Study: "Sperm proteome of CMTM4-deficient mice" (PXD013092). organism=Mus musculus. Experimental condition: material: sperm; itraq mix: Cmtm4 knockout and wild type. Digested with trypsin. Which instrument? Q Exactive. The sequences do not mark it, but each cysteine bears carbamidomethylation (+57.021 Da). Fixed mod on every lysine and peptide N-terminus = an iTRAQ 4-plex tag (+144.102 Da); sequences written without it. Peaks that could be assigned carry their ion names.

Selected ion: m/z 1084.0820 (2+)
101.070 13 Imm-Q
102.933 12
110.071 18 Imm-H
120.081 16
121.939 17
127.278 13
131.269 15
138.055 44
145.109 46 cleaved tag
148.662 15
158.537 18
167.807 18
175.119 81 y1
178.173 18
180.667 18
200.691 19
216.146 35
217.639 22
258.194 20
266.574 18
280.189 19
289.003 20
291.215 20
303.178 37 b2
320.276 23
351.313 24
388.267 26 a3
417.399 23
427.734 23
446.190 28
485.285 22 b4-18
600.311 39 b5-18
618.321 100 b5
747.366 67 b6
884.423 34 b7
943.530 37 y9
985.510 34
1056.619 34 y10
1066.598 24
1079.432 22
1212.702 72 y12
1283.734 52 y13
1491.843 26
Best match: GTLSDEHAGVISVLAQQAAR
Reliability: strong
Mods: only the fixed ones | Molecular formula: C89[13C]3H155N28[15N]O31 | Calculated monoisotopic mass: 2166.1515 Da | Share of listed intensity explained: 53% | Species: Mus musculus | Neutral mass: 2166.149 Da